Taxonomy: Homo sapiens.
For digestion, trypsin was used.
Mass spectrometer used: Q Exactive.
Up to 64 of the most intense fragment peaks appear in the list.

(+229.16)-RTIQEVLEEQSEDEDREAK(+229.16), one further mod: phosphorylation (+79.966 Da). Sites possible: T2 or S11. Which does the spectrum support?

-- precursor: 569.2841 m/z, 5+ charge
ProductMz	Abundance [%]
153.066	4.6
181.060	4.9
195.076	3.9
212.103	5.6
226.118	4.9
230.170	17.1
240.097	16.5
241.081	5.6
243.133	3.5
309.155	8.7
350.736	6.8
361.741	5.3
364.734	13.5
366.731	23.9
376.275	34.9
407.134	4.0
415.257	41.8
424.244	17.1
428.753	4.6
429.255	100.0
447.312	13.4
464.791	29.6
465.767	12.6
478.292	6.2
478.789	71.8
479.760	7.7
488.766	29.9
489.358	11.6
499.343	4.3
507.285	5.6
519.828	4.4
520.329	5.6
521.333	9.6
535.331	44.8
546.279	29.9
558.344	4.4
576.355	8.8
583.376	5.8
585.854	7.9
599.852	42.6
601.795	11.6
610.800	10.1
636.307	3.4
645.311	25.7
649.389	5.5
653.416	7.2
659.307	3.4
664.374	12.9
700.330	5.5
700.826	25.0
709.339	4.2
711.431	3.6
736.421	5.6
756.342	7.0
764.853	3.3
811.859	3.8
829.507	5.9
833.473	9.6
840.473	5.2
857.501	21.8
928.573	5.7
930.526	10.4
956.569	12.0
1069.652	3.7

With the modification on S11 there is a fit to b5²⁺ at 429.255, b6²⁺ at 478.789 and b7²⁺ at 535.331; with it on T2 there is not. The answer is S11, corresponding to (+229.16)-RTIQEVLEEQS(+79.97)EDEDREAK(+229.16).

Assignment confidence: 99%
Peaks accounted for: y1 +K(+229.16) = 376.275; y2 +A = 447.312; y3 +E = 576.355; y4²⁺ +R = 366.731; y5²⁺ +D = 424.244; y6²⁺ +E = 488.766; y7²⁺ +D = 546.279; y8²⁺ +E = 610.800; b4²⁺ = 364.734; b5 +E = 857.501; b5²⁺ = 429.255; b6 +V = 956.569; b6²⁺ = 478.789; b7 +L = 1069.652; b7²⁺ = 535.331; b8²⁺ +E = 599.852; b9²⁺ +E = 664.374; b16³⁺ = 756.342; y3-H2O = 558.344; y6-H2O²⁺ = 479.760; y8-H2O²⁺ = 601.795; y9-H3PO4²⁺ = 645.311; y10-H3PO4²⁺ = 709.339; b3-NH3 = 583.376; b4-NH3 = 711.431; b5-NH3 = 840.473; a5 = 829.507; a6 = 928.573; int LE = 243.133; tag ion = 230.170